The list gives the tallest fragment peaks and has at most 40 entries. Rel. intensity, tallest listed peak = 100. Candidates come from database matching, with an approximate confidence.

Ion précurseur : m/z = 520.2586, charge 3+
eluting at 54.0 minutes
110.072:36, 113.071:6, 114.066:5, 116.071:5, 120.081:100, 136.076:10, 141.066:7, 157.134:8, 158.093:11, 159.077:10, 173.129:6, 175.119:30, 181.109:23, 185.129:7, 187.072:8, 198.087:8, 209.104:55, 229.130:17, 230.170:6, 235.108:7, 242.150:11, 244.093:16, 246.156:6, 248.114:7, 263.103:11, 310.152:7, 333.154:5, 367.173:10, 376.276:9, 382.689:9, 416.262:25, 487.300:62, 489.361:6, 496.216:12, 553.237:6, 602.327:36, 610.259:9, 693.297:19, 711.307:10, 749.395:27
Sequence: HATGEGGTVFDAGLAR
ID confidence: almost certain
PTMs: none
Formula: C66H103N21O23
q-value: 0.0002
Neutral mass: 1557.754 Da
Residues whose order the peaks leave open: H1-A2, G13-L14
Ion assignments: immonium H 110.072, immonium F 120.081, internal-TG-H2O 141.066, internal-LA-CO 157.134, y1-NH3 158.093, internal-TG 159.077, y1 175.119, a2 181.109, internal-LA 185.129, internal-GE 187.072, b2 209.104, y2-NH3 229.130, internal-FD-CO 235.108, internal-AGL 242.150, internal-GEG 244.093, y2 246.156, internal-FD 263.103, b3 310.152, b4 367.173, y4 416.262, y5 487.300, b5 496.216, b6 553.237, y6 602.327, b7 610.259, b8-H2O 693.297, b8 711.307, y7 749.395

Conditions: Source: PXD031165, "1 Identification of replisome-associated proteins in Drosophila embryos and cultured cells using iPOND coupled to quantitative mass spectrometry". The origin of the sample is Drosophila melanogaster. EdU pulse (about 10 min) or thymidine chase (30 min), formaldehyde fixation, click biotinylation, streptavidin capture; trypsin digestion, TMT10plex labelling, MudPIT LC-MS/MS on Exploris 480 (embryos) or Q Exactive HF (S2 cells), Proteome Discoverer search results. Digestion protease: trypsin. Peptide fragmentation: HCD.